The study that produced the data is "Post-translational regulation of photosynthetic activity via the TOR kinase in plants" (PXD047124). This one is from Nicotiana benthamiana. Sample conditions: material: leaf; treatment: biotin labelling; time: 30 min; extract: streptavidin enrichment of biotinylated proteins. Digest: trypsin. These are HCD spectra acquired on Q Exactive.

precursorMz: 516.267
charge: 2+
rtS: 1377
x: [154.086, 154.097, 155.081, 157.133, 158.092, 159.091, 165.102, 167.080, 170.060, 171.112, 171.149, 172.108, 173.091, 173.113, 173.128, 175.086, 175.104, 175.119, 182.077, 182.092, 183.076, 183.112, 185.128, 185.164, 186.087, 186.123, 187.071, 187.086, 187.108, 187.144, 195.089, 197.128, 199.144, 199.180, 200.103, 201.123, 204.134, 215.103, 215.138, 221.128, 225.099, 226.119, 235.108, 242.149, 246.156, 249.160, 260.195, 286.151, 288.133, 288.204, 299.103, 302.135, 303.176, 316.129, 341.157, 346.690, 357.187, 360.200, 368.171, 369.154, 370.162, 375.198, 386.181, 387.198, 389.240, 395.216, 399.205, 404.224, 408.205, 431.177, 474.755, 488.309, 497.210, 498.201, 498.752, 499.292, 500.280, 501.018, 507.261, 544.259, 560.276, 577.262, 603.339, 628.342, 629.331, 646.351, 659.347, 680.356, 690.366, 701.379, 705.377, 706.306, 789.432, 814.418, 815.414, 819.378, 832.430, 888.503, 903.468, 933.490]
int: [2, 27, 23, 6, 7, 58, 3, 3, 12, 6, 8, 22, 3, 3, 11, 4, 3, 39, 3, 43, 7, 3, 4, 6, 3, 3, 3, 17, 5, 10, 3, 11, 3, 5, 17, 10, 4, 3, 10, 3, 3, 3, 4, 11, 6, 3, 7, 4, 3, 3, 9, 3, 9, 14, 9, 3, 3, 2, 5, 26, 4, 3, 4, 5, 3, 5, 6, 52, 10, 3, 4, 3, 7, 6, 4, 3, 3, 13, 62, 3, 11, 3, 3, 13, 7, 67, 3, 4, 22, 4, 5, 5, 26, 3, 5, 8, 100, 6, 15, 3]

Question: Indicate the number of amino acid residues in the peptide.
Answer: Number of residues: 8.

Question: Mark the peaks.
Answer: 175.119 -> y1 +R, 303.176 -> y2 +Q, 404.224 -> y3 +T, 646.351 -> y5 +EI, 832.430 -> y6 +W, 903.468 -> y7 +A, 200.103 -> b2 +QA, 386.181 -> b3 +W, 158.092 -> y1-NH3, 286.151 -> y2-NH3, 387.198 -> y3-NH3, 500.280 -> y4-NH3, 628.342 -> y5-H2O, 814.418 -> y6-H2O, 408.205 -> y6-NH3 2+, 182.092 -> b2-H2O, 183.076 -> b2-NH3, 368.171 -> b3-H2O, 369.154 -> b3-NH3, 497.210 -> b4-H2O, 498.201 -> b4-NH3, 172.108 -> a2, 507.261 -> p-H2O 2+, 187.144 -> int. IT-CO, 197.128 -> int. IT-H2O, 215.138 -> int. IT, 288.133 -> int. WE-CO, 316.129 -> int. WE, 159.091 -> imm W, 173.113 -> a2 M+1

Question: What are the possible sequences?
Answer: QAWEITQR (99%)

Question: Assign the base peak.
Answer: The peak at m/z 832.430 belongs to y6, i.e. the last 6 residues (WEITQR), charge 1+.

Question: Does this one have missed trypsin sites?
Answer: It has none.

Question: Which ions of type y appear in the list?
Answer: y1, y2, y3, y5, y6 and y7.